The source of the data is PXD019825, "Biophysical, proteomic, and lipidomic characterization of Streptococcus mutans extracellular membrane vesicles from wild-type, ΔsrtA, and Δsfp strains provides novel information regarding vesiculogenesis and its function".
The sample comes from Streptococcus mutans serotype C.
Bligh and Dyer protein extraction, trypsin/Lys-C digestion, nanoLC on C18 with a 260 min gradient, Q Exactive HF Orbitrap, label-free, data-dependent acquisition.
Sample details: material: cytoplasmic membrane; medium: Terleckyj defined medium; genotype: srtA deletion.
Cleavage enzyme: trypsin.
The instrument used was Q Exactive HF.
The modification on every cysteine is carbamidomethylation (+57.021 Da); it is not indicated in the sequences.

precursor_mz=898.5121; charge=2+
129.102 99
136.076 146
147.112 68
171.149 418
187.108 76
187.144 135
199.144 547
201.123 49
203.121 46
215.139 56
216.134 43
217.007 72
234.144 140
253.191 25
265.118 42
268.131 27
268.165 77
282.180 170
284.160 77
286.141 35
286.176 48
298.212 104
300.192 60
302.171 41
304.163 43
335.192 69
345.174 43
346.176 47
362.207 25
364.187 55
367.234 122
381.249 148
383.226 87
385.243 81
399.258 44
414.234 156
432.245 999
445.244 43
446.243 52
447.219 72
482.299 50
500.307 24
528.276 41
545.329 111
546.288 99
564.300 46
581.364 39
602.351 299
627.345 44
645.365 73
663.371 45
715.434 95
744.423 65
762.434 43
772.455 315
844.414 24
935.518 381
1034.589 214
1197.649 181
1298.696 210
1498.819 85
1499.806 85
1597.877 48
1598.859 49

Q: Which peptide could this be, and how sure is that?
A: VVVSLTYVYGIGLPTSK (firm)

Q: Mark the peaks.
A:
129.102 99 y(1)-H2O
136.076 146 imm. Y
147.112 68 y(1)
171.149 418 a(2)
187.108 76 internal-VS
187.144 135 internal-LT-CO
199.144 547 b(2)
201.123 49 internal-SL
203.121 46 none
215.139 56 internal-LT
216.134 43 y(2)-H2O
217.007 72 none
234.144 140 y(2)
253.191 25 none
265.118 42 internal-TY
268.131 27 internal-PTS-H2O
268.165 77 internal-GLP
282.180 170 internal-VSL-H2O
284.160 77 internal-SLT-H2O
286.141 35 internal-PTS
286.176 48 internal-VVS
298.212 104 b(3)
300.192 60 internal-VSL
302.171 41 internal-SLT
304.163 43 none
335.192 69 y(3)
345.174 43 none
346.176 47 internal-TYV-H2O
362.207 25 none
364.187 55 internal-TYV
367.234 122 b(4)-H2O
381.249 148 internal-IGLP
383.226 87 none
385.243 81 b(4)
399.258 44 internal-VVSL
414.234 156 y(4)-H2O
432.245 999 y(4)
445.244 43 none
446.243 52 none
447.219 72 none
482.299 50 none
500.307 24 none
528.276 41 none
545.329 111 y(5)
546.288 99 none
564.300 46 none
581.364 39 b(6)-H2O
602.351 299 y(6)
627.345 44 none
645.365 73 none
663.371 45 none
715.434 95 y(7)
744.423 65 b(7)-H2O
762.434 43 b(7)
772.455 315 y(8)
844.414 24 none
935.518 381 y(9)
1034.589 214 y(10)
1197.649 181 y(11)
1298.696 210 y(12)
1498.819 85 y(14)
1499.806 85 none
1597.877 48 y(15)
1598.859 49 none

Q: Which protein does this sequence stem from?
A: Small ribosomal subunit protein uS13 (rpsM, Q8DS35), residues 15 to 31.